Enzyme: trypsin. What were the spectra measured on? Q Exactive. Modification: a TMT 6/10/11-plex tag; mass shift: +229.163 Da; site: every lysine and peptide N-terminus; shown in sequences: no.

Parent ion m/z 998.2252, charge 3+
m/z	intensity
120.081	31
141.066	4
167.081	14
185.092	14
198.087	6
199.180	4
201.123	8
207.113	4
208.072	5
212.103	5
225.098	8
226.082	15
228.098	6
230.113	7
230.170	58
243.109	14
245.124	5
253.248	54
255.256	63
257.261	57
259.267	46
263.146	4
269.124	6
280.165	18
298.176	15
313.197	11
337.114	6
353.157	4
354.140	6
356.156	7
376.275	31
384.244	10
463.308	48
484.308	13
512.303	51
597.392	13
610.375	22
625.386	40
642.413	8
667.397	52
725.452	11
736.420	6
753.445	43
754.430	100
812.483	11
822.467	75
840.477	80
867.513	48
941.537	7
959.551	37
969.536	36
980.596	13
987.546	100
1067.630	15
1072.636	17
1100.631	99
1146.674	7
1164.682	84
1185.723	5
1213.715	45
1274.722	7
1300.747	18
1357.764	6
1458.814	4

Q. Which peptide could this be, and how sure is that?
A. PGQLQSFLLSGTQNQPSLLSGFSK
Certainty: secure

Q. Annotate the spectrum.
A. 376.275 = y1, 463.308 = y2, 610.375 = y3, 667.397 = y4, 754.430 = y5, 867.513 = y6, 980.596 = y7, 1067.630 = y8, 1164.682 = y9, 384.244 = b2, 512.303 = b3, 625.386 = b4, 753.445 = b5, 840.477 = b6, 987.546 = b7, 1100.631 = b8, 1213.715 = b9, 1300.747 = b10, 1357.764 = b11, 1458.814 = b12, 1146.674 = y9-H2O, 1274.722 = y10-H2O, 736.420 = b5-NH3, 822.467 = b6-H2O, 969.536 = b7-H2O, 484.308 = a3, 597.392 = a4, 725.452 = a5, 812.483 = a6, 959.551 = a7, 1072.636 = a8, 1185.723 = a9, 167.081 = int. PS-H2O, 185.092 = int. PS, 201.123 = int. LS, 212.103 = int. TQ-H2O, 230.113 = int. TQ, 243.109 = int. QN, 280.165 = int. PSL-H2O, 298.176 = int. PSL, 120.081 = immonium F, 230.170 = whole tag

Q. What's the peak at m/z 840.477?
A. The peak at m/z 840.477 is assigned to b6, which represents the first 6 residues (PGQLQS), charge 1+.

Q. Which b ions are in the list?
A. b2, b3, b4, b5, b6, b7, b8, b9, b10, b11 and b12.

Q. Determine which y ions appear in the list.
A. y1, y2, y3, y4, y5, y6, y7, y8 and y9.

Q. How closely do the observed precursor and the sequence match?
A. Against the calculated m/z of 998.2218, the error is +3.4 ppm.